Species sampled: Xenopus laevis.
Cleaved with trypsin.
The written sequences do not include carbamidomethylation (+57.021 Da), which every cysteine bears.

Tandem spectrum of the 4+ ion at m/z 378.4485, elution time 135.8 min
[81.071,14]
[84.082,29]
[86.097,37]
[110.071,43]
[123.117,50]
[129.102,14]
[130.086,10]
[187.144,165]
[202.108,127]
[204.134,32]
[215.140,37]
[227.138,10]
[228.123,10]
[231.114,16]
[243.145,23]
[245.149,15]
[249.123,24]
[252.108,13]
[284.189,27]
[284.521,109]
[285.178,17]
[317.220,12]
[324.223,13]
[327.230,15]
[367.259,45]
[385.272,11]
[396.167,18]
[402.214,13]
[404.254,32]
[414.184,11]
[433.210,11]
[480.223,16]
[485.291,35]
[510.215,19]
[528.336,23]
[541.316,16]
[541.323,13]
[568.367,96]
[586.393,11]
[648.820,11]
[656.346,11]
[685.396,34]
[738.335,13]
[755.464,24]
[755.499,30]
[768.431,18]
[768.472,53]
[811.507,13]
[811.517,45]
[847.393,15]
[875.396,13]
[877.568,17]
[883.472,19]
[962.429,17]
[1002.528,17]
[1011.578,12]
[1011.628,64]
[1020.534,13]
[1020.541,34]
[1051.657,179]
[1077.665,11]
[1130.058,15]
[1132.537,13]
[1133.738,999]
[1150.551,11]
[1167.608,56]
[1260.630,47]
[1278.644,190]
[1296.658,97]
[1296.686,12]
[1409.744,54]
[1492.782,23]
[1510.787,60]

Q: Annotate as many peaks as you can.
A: 84.08 = imm. K-NH3, 86.10 = imm. L/I, 110.07 = imm. H, 129.10 = y1-H2O, 130.09 = y1-NH3, 187.14 = a2, 204.13 = y2, 215.14 = b2, 317.22 = y3, 396.17 = int. EFH-H2O, 404.25 = y4, 414.18 = int. EFH, 480.22 = int. HNLD, 541.32 = y5, 648.82 = y11++, 656.35 = y6, 883.47 = y8, 1002.53 = y9-H2O, 1020.53 = y9, 1150.55 = y10-NH3, 1167.61 = y10, 1278.64 = y11-H2O, 1296.66 = y11, 1409.74 = y12, 1510.79 = precursor

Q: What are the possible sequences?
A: {"TIEFHNLDHSLGK": "99%"}

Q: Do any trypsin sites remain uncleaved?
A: Missed sites: 0.

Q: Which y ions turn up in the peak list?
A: y2, y3, y4, y5, y6, y8, y9, y10, y11 and y12.